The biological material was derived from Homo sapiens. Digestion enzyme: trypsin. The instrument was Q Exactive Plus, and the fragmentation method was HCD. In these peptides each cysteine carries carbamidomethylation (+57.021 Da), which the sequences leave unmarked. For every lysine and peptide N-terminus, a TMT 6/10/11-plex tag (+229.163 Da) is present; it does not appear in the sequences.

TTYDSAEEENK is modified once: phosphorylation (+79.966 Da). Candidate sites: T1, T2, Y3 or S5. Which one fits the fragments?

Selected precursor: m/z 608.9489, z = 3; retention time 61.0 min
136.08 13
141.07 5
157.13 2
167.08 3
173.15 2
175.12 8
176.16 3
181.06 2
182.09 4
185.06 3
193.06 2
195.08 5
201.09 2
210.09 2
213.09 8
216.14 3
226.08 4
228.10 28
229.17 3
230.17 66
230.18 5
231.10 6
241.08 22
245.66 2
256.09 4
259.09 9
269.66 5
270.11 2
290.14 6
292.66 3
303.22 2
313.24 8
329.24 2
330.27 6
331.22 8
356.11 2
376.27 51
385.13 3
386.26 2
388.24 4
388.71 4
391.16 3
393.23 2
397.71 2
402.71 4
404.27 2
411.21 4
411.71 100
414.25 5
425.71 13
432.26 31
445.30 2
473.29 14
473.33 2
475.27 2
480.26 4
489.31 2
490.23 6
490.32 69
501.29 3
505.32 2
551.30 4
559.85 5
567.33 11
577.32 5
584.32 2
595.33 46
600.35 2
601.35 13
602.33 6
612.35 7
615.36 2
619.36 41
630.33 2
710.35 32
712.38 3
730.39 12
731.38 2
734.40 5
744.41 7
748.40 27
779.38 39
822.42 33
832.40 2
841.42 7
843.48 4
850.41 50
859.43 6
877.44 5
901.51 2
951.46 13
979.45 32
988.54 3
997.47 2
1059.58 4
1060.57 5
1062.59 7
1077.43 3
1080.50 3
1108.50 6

Placement on S5 fits b(3) at 595.33 and b(4) at 710.35; placement on Y3 does not. For b(2) at 432.26, b(3) at 595.33 and b(4) at 710.35, S5 gives a match and placement on T2 gives none. Take b(2) at 432.26, b(3) at 595.33 and b(4) at 710.35: this evidence fits S5 and not T1. The site is S5, that is, TTYDS[Phospho]AEEENK.

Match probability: 99%
Marked peaks:
mz,ion
376.27,y(1) +K
490.32,y(2) +N
245.66,y(2)(2+)
619.36,y(3) +E
748.40,y(4) +E
877.44,y(5) +E
331.22,b(1) +T
432.26,b(2) +T
595.33,b(3) +Y
710.35,b(4) +D
1077.43,b(7) +S[Phospho]AE
473.29,y(2)-NH3
601.35,y(3)-H2O
602.33,y(3)-NH3
730.39,y(4)-H2O
731.38,y(4)-NH3
859.43,y(5)-H2O
414.25,b(2)-H2O
577.32,b(3)-H2O
779.38,b(5)-H3PO4
850.41,b(6)-H3PO4
979.45,b(7)-H3PO4
1108.50,b(8)-H3PO4
303.22,a(1)
404.27,a(2)
567.33,a(3)
201.09,internal AE
231.10,internal EE-CO
241.08,internal EE-H2O
259.09,internal EE
136.08,imm. Y
230.17,tag ion
Looks chimeric with: SAINEVVTR, charge 2, m/z 609.36; its peaks: y(1) 175.12, b(2) 388.24, b(4) 615.36, b(5) 744.41, b(6) 843.48, y(8) 901.51